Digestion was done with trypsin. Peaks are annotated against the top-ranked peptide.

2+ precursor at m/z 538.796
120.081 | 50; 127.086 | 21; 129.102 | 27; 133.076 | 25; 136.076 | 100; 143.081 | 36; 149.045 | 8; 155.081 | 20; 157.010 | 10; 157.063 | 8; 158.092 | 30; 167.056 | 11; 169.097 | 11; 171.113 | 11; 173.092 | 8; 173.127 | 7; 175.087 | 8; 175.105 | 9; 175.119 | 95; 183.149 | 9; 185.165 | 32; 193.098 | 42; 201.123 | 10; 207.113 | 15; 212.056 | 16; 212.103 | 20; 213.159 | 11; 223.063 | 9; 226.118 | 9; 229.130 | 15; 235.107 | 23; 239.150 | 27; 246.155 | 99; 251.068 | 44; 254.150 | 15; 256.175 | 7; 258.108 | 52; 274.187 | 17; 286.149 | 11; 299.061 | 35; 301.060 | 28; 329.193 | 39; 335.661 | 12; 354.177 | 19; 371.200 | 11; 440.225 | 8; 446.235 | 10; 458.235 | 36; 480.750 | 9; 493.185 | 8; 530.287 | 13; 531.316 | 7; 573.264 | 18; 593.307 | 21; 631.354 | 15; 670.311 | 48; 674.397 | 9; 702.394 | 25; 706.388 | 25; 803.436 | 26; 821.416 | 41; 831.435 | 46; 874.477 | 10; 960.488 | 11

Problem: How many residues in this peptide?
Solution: 9 residues in total.

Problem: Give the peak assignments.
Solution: {"y1": 175.12, "y2": 246.16, "y4": 446.24, "y5": 593.31, "y6": 706.39, "y7": 821.42, "b2": 256.18, "b3": 371.20, "b5": 631.35, "b6": 702.39, "b7": 831.44, "y1-NH3": 158.09, "y2-NH3": 229.13, "y8-NH3": 960.49, "y8-NH3 2+": 480.75, "b2-NH3": 239.15, "b3-NH3": 354.18, "a6": 674.40, "a7": 803.44, "p-NH3 2+": 530.29, "immonium F": 120.08}

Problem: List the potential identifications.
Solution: VRDLFAEAR
Assignment confidence: 0.99
Probably mixed in: AADFPDEPGR [z=2] - b2 143.08, b3 258.11, y3 329.19, y4 458.24, y5 573.26, y6 670.31